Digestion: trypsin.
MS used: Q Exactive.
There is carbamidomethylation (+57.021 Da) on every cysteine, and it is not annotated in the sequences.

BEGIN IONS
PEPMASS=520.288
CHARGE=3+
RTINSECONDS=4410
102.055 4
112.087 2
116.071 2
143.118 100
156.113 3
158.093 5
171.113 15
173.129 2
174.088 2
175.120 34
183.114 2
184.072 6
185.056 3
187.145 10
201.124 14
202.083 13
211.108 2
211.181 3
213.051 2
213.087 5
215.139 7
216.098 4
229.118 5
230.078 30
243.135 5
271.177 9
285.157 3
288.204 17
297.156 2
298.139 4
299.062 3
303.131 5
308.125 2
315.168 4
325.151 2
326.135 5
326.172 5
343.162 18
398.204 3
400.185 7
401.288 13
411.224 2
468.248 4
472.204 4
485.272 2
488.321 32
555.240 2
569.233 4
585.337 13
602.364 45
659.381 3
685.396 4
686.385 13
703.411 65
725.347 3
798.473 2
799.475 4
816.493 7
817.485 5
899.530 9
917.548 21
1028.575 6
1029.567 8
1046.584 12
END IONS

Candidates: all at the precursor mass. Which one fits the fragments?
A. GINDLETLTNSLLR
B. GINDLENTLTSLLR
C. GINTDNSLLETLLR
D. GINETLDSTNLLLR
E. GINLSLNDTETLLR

Best fit: A

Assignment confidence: confident, 99%
Peaks accounted for:
ion	m/z
a2	143.118
y6	703.411
y5	602.364
y1	175.120
y4	488.321
ND internal	230.078
y8	917.548
IND internal	343.162
y2	288.204
b2	171.113
SL internal	201.124
y5-NH3	585.337
NS internal	202.083
y6-NH3	686.385
y3	401.288
y9	1046.584
TL-CO internal	187.145
y8-H2O	899.530
y2-NH3	271.177
y9-NH3	1029.567
y7	816.493
TL internal	215.139
b4	400.185
y9-H2O	1028.575
NS-H2O internal	184.072
LE internal	243.135
TNS internal	303.131
y1-NH3	158.093
DL internal	229.118
y7-NH3	799.475
TN internal	216.098
immonium E	102.055
y6-H2O	685.396
NSL internal	315.168
NDLE internal	472.204
b3	285.157
b7-H2O	725.347
SL-H2O internal	183.114
NS-CO internal	174.088
NSL-H2O internal	297.156
SL-CO internal	173.129
immonium R-NH3	112.087